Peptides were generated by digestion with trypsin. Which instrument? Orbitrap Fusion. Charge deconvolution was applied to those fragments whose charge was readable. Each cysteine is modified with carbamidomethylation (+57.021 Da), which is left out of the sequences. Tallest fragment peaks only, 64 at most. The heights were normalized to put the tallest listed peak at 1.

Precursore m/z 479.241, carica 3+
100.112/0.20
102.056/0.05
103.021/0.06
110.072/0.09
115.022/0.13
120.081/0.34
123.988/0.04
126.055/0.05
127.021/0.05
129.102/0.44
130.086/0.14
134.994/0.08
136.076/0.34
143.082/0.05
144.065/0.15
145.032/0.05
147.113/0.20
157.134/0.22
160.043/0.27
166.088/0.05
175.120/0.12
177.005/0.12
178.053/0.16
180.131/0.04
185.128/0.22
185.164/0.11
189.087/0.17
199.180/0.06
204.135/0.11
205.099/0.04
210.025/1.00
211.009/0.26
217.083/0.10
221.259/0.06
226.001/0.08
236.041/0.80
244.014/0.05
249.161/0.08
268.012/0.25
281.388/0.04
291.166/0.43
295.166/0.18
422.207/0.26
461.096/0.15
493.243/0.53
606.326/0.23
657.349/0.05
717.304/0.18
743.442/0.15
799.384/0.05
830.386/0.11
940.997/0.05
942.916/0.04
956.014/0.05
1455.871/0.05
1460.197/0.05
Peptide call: DTGEKDALIAMSGK
Certainty: confident, 99%
Molecular formula: C59H102N16O23S
Monoisotopic mass: 1434.7024 Da
Matched intensity: 31%
Cleavages seen: 8 of 13
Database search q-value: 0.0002
Measured neutral mass: 1434.701 Da
Peak labels: 493.243: y5; 129.102: y1-H2O; 291.166: y3; 422.207: y4; 606.326: y6; 147.113: y1; 717.304: b7; 189.087: a2; 130.086: y1-NH3; 204.135: y2; 830.386: b8; 217.083: b2; 102.056: imm E